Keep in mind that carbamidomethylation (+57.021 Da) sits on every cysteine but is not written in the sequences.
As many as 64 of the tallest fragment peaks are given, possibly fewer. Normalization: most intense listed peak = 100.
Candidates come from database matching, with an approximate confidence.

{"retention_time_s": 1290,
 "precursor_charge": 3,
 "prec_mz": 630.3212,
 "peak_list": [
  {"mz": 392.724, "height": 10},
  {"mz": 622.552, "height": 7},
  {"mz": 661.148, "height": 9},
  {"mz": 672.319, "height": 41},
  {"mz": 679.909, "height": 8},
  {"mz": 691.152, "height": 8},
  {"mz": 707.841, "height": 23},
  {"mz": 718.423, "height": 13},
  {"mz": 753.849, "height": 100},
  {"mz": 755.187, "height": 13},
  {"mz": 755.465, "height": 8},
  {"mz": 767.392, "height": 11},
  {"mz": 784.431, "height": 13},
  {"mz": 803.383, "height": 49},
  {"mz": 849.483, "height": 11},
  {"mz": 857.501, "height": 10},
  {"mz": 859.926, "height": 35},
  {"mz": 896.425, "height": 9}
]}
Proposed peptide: VALVYGQMNEPPGARMR, 90%
Molecular formula: C81H133N25O23S2 | Protein match: ATP synthase subunit beta, chloroplastic (atpB, P19366) | Residues: 232-248 | Species: Arabidopsis thaliana | Observed mass: 1887.942 Da
What each peak is: {"y_7": 784.431, "y_12^2": 672.319, "y_13^2": 753.849, "y_14^2": 803.383, "y_15^2": 859.926, "y_7-NH3": 767.392}

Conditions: organism=Arabidopsis thaliana. Recorded for this sample: material: rosette leaf, StrepTactin affinity eluate. Digestion: trypsin. Recorded on Q Exactive.